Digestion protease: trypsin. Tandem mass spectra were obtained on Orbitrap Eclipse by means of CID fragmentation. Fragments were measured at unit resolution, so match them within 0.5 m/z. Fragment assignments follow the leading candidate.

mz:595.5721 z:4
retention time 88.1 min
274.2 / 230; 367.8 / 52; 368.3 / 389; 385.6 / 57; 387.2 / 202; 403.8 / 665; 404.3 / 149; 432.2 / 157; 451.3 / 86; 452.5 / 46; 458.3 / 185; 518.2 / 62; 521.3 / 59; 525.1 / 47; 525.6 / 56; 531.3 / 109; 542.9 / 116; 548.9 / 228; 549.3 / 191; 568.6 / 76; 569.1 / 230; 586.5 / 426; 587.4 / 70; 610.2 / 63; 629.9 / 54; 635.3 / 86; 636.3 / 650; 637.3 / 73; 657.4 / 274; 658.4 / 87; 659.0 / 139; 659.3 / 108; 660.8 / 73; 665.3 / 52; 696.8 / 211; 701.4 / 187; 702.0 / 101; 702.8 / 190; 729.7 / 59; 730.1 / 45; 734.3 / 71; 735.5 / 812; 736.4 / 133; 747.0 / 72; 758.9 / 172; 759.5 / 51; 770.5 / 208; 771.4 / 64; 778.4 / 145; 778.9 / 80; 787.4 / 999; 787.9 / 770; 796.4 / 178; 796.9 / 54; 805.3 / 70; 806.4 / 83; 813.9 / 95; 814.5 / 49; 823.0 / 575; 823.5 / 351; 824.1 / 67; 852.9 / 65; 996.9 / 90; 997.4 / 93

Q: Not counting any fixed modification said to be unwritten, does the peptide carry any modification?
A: Yes: a TMTpro tag on the N-terminus.

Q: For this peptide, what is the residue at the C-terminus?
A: R (arginine).

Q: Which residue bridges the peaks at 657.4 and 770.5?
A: The gap amounts to 113.1; the matching residue is leucine or isoleucine (L/I) at residue mass 113.1.

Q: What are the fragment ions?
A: y2 +VR = 274.2; y3 +L = 387.2; y4 +A = 458.3; y5 +Q = 586.5; y6 +A = 657.4; y7 +L = 770.5; y14²⁺ = 701.4; y15²⁺ +D = 758.9; y16²⁺ +G = 787.4; y17²⁺ +A = 823.0; b2 +[TMTpro]-TD = 521.3; b3 +D = 636.3; b4 +V = 735.5; b4²⁺ = 368.3; b5 +A = 806.4; b5²⁺ = 403.8; b18²⁺ = 996.9; y17-H2O²⁺ = 813.9; b11-H2O²⁺ = 660.8; b13-H2O²⁺ = 747.0; b14-H2O²⁺ = 796.4; b15-H2O²⁺ = 852.9; a5 or y16-H2O²⁺ = 778.4; y5+i = 587.4; b3+i = 637.3; y6+i = 658.4; b4+i = 736.4; y7+i = 771.4

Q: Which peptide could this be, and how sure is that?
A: [TMTpro]-TDDVAGDGTTTATVLAQALVR
Probability: 0.99

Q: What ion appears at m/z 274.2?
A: The annotation at m/z 274.2 is y2, which stands for the last 2 residues (VR), charge 1+.